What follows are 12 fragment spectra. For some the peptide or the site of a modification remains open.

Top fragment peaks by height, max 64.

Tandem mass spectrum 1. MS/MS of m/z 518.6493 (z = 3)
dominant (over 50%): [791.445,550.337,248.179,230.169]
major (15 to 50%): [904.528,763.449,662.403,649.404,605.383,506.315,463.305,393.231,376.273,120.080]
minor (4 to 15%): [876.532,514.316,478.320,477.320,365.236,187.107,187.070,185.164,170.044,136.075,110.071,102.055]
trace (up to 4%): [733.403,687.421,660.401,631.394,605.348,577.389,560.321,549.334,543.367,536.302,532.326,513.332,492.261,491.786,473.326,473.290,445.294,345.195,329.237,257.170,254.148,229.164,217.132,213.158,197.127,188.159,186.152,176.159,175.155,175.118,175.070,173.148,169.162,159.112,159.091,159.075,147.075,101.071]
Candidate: [TMT6plex]-YLVGELVSSK[TMT6plex] isolated at M+1 (confidence 99%)
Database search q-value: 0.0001; Organism: Mus musculus
Fragment annotation:
550.337: y3
791.445: b5
230.169: cleaved tag
376.273: y1
463.305: y2
506.315: b2
662.403: b4
393.231: b1
605.383: b3
763.449: a5
904.528: b6
649.404: y4
187.070: GE internal
102.055: E immonium
136.075: Y immonium
478.320: a2
185.164: LV-CO internal
365.236: a1
876.532: a6
187.107: VS internal
577.389: a3
532.326: y3-H2O
159.112: VS-CO internal
147.075: SS-CO internal
445.294: y2-H2O
175.070: SS internal
213.158: LV internal
631.394: y4-H2O
159.075: GE-CO internal

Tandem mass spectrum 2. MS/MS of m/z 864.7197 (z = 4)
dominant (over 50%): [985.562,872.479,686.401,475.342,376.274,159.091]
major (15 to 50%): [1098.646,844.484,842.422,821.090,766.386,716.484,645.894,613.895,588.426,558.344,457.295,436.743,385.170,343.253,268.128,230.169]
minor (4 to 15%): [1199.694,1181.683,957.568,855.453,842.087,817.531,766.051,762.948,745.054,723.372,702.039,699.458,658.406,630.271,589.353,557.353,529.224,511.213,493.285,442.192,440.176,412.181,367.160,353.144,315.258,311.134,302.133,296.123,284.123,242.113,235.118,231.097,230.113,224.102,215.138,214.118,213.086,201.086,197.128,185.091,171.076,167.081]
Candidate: [TMT6plex]-TM[Oxidation]SAALK[TMT6plex]IPHFGYC[Carbamidomethyl]DEIDLTQLVK[TMT6plex] isolated at M+2 (confidence 90%)
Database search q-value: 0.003; Organism: Mus musculus
Fragment annotation:
376.274: y1
475.342: y2
230.169: cleaved tag
588.426: y3
842.422: b18^3+i
645.894: b8^2
457.295: y6-NH3^2
716.484: y4
766.386: b16^3+i
817.531: y5
589.353: b7^2
230.113: SAA internal
842.087: b18^3
762.948: b10^2
699.458: y4-NH3
766.051: b16^3

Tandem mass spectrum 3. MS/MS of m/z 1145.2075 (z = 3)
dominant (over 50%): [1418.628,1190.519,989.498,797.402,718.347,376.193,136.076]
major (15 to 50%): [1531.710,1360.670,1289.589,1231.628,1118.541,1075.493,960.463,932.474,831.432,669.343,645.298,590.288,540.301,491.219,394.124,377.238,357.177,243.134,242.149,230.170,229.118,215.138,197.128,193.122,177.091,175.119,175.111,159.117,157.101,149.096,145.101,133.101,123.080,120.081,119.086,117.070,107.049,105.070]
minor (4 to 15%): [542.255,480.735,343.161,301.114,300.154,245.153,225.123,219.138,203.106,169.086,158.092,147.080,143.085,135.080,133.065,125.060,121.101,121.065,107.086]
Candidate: [TMT6plex]-FYEQYDDVEIGALDNAELEGTIQVDSNR isolated at M+1 (confidence 80%) / [TMT6plex]-FYEQYDDVEIGALDN[Deamidated]AELEGTIQVDSNR (confidence 15%)
Organism: Mus musculus
Fragment annotation (best match):
1190.519: b7
376.193: y3
797.402: b4
989.498: y9
136.076: Y immonium
718.347: y6
1418.628: b9
175.119: y1
491.219: y4
230.170: cleaved tag
1118.541: y10
669.343: b3
1075.493: b6
1289.589: b8
590.288: y5
1231.628: y11
242.149: IQ internal
377.238: b1
120.081: F immonium
540.301: b2
229.118: VE internal
831.432: y7
197.128: TI-H2O internal
394.124: YDD internal
243.134: EI internal
1531.710: b10
1360.670: y12
215.138: TI internal
932.474: y8
357.177: GALD internal
960.463: b5
343.161: LDN internal
301.114: DNA internal
300.154: EIG internal
158.092: y1-NH3
225.123: EI-H2O internal

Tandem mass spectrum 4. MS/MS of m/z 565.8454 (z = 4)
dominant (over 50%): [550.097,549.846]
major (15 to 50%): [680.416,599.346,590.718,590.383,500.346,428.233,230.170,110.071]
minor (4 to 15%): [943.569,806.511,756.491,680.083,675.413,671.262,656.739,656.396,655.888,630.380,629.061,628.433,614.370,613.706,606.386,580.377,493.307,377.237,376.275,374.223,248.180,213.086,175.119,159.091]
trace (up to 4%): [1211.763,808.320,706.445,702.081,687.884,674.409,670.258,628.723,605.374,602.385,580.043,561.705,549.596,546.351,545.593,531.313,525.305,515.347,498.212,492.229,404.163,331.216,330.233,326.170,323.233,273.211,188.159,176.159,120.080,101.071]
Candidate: [TMT6plex]-M[Oxidation]N[Deamidated]SIK[TMT6plex]PDLIQLRK[TMT6plex] (confidence 98%)
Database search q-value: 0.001
Fragment annotation:
550.097: precursor-CH4SO^4+i
549.846: precursor-CH4SO^4
230.170: cleaved tag
590.718: y11^3+i
500.346: y6^2
428.233: b2-CH4SO
590.383: y11^3
376.275: y1
606.386: y8^2
629.061: y12^3+i
628.433: y3-NH3
756.491: y4-NH3
515.347: y2-NH3
628.723: y12^3
525.305: b5^2
492.229: b2
323.233: y3^2
687.884: b8^2
101.071: Q immonium
1211.763: y8

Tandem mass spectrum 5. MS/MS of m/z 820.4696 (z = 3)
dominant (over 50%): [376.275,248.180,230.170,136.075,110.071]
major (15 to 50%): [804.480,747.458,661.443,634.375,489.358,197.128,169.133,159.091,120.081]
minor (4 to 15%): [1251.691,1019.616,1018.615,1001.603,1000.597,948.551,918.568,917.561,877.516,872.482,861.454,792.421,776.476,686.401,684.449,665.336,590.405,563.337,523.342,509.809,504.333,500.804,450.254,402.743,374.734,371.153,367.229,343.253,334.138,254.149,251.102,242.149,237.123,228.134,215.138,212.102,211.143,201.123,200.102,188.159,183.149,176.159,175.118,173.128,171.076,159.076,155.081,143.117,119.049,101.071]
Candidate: [TMT6plex]-GYLALGLTYSLQATDATLK[TMT6plex] isolated at M+2 (confidence 98%)
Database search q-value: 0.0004
Fragment annotation:
230.170: cleaved tag
136.075: Y immonium
376.275: y1
634.375: b4
804.480: b6
489.358: y2
747.458: b5
661.443: y4
563.337: b3
918.568: b7+i
590.405: y3
917.561: b7
877.516: y6
776.476: y5
1001.603: b8-H2O+i
948.551: y7
242.149: ALG internal
1019.616: b8+i
101.071: Q immonium
1000.597: b8-H2O
450.254: b2
1018.615: b8

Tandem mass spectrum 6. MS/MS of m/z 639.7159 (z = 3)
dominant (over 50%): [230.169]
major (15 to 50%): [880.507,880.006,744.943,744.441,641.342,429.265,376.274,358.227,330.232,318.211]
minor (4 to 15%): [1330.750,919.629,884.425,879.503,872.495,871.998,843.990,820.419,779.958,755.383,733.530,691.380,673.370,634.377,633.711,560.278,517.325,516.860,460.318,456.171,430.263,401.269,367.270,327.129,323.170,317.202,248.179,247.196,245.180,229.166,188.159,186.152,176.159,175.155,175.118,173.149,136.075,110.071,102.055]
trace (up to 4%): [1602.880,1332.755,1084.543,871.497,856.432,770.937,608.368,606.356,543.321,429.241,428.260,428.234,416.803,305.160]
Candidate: [TMT6plex]-QAPDNEISVK[TMT6plex]K[TMT6plex] isolated at M+1 (confidence 99%)
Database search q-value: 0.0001; Organism: Mus musculus
Fragment annotation:
230.169: cleaved tag
358.227: b1
429.265: b2
376.274: y1
744.943: y9^2+i
744.441: y9^2
641.342: b4
330.232: a1
779.958: y10^2
460.318: y4^2
516.860: y5^2
919.629: y4
884.425: b6
401.269: a2
733.530: y2
755.383: b5
633.711: precursor-NH3^3
456.171: PDNE internal
367.270: y2^2
102.055: E immonium
327.129: PDN internal
416.803: y3^2
1084.543: b8
856.432: a6
770.937: b10^2

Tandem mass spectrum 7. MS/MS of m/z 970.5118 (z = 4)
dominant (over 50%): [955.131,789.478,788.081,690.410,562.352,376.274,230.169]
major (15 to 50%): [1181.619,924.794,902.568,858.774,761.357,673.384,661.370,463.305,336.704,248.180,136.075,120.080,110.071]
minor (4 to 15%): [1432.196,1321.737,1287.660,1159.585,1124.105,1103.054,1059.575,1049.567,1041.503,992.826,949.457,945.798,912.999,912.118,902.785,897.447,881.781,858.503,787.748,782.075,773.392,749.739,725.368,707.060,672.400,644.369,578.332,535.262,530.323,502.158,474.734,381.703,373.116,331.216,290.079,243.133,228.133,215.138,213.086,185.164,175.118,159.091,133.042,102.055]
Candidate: [TMT6plex]-TIK[TMT6plex]EEFDK[TMT6plex]YFEEDPDC[Carbamidomethyl]EILVQWK[TMT6plex] isolated at M+1 (confidence 99%)
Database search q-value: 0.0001; Organism: Mus musculus
Fragment annotation:
562.352: y2
376.274: y1
788.081: b13^3
690.410: y3
230.169: cleaved tag
955.131: b17^3
789.478: y4
1181.619: b13^2
661.370: b7^2
673.384: y3-NH3
902.568: y5
120.080: F immonium
858.774: b15^3
136.075: Y immonium
1432.196: b17^2
228.133: VQ internal
992.826: b18^3
912.118: b16^3
502.158: PDC[Carbamidomethyl]E internal
133.042: C(cam) immonium
672.400: y3-H2O
102.055: E immonium
159.091: W immonium
1287.660: b15^2
213.086: DP internal
749.739: b12^3
1321.737: b7
243.133: EI internal
373.116: PDC[Carbamidomethyl] internal
1124.105: b12^2
1059.575: b11^2
215.138: EI-CO internal
530.323: b5^2
331.216: b1
290.079: C[Carbamidomethyl]E internal

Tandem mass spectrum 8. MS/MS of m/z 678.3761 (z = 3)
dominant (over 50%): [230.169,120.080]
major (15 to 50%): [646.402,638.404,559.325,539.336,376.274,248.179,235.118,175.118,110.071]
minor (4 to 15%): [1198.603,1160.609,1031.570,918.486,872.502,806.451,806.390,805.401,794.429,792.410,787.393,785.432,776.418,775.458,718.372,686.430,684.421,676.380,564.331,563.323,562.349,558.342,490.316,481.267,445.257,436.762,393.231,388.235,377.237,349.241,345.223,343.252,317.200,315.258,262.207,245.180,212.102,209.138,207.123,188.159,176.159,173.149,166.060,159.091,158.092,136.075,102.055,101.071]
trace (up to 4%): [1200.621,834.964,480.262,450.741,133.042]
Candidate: [TMT6plex]-SQLC[Carbamidomethyl]SLLEPHVYK[TMT6plex] isolated at M+1 (confidence 99%)
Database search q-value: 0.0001; Organism: Mus musculus
Fragment annotation:
230.169: cleaved tag
376.274: y1
539.336: y2
638.404: y3
110.071: H immonium
805.401: b5
136.075: Y immonium
388.235: y4^2
918.486: b6
1160.609: b8
445.257: b2
785.432: y11-H2O^2
558.342: b3
436.762: y5^2
718.372: b4
787.393: b5-H2O
317.200: b1
1031.570: b7
102.055: E immonium
101.071: Q immonium
794.429: y11^2
775.458: y4
133.042: C(cam) immonium

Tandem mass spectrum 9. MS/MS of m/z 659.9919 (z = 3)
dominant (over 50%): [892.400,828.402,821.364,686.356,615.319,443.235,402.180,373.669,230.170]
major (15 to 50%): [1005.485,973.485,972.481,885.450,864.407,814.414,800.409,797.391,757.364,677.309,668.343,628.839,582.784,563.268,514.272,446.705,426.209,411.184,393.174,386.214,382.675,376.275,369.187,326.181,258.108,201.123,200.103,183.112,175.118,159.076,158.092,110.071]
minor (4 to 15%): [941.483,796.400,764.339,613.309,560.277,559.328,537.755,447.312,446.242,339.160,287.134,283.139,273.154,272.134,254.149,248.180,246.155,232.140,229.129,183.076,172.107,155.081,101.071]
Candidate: [TMT6plex]-M[Oxidation]GENSGALSAQATAGPGGR isolated at M+1 (confidence 99%)
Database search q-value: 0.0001; Organism: Mus musculus
Fragment annotation:
892.400: b7
686.356: y8
615.319: y7
443.235: y5
230.170: cleaved tag
821.364: b6
828.402: b7-CH4SO
175.118: y1
814.414: y9
386.214: y4
514.272: y6
757.364: b6-CH4SO
973.485: y11+i
426.209: y5-NH3
972.481: y11
885.450: y10
200.103: AQ internal
201.123: LS internal
677.309: b4
369.187: y4-NH3
797.391: y9-NH3
1005.485: b8
864.407: a7
159.076: SA internal
158.092: y1-NH3
668.343: y8-H2O
183.112: LS-H2O internal
563.268: b3
172.107: AQ-CO internal
101.071: Q immonium
941.483: b8-CH4SO
613.309: b4-CH4SO
764.339: b5
155.081: GP internal
272.134: y3-NH3
796.400: y9-H2O
283.139: AGPG internal
287.134: SAQ internal
232.140: y2

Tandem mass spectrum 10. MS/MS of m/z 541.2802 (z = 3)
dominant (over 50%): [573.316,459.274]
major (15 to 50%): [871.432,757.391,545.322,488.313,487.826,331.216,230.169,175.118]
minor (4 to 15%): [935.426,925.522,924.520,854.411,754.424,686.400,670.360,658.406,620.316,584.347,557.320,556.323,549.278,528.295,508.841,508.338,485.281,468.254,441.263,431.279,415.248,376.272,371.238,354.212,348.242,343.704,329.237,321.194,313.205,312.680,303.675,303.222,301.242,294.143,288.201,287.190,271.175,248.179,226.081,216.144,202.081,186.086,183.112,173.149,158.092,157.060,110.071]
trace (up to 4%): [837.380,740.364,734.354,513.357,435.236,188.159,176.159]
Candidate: [TMT6plex]-TQNINSNANM[Oxidation]LR isolated at M+1 (confidence 99%)
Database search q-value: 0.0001; Organism: Mus musculus
Fragment annotation:
573.316: b3
459.274: b2
230.169: cleaved tag
331.216: b1
545.322: a3
175.118: y1
757.391: y7-CH4SO
871.432: y8-CH4SO
485.281: y4-CH4SO
686.400: b4
549.278: y4
202.081: NS internal
441.263: b2-H2O
158.092: y1-NH3
288.201: y2
670.360: y6-CH4SO
303.222: a1
620.316: y5
658.406: a4
431.279: a2
935.426: y8
371.238: y3-CH4SO
186.086: NA internal
271.175: y2-NH3
734.354: y6
435.236: y3

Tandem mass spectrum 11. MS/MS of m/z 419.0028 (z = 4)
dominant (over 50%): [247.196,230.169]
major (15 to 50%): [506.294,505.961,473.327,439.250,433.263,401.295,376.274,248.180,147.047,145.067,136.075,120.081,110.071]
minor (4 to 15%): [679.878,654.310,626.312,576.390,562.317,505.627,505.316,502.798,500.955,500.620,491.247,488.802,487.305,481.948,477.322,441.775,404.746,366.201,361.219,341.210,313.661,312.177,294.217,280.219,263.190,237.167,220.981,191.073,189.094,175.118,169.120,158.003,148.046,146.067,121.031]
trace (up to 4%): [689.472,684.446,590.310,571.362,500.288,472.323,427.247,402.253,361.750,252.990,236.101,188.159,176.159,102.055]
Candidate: [TMT6plex]-K[TMT6plex]YN[Deamidated]RFEK[TMT6plex] (confidence 70%)
Fragment annotation:
230.169: cleaved tag
376.274: y1
136.075: Y immonium
120.081: F immonium
433.263: b3^2
502.798: b4-NH3^2
404.746: y4^2
505.316: y2
487.305: y2-H2O
341.210: b4^3
294.217: b1^2
102.055: E immonium

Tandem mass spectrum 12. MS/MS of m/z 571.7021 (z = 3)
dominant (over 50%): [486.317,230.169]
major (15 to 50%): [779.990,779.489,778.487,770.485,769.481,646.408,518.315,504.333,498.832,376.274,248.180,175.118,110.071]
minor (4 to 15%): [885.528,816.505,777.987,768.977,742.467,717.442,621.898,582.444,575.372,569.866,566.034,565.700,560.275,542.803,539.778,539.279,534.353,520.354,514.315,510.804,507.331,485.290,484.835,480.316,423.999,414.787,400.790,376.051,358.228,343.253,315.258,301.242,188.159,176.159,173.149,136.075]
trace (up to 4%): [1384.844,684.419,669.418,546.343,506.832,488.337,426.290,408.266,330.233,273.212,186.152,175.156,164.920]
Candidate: [TMT6plex]-AK[Acetyl]K[TMT6plex]PAAAAGAK[TMT6plex] (confidence 90%)
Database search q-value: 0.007
Fragment annotation:
230.169: cleaved tag
376.274: y1
498.832: b5^2
504.333: y3
646.408: y5
569.866: b7^2
414.787: b3^2
534.353: b6^2
575.372: y4
885.528: y8
621.898: y9^2
717.442: y6
566.034: precursor-NH3^3
565.700: precursor-H2O^3
669.418: b10^2
273.212: a1

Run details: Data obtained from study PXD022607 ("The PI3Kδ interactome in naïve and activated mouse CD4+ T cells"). Source species: Mus musculus. Recorded for this sample: material: CD4+ T cell blasts; extract: streptavidin affinity purification; mixed: p110δ-AviTag vs control pull-down, unstimulated vs TCR-stimulated. Cleaved with trypsin. Mass spectrometer: Q Exactive Plus. Fragmentation method: HCD.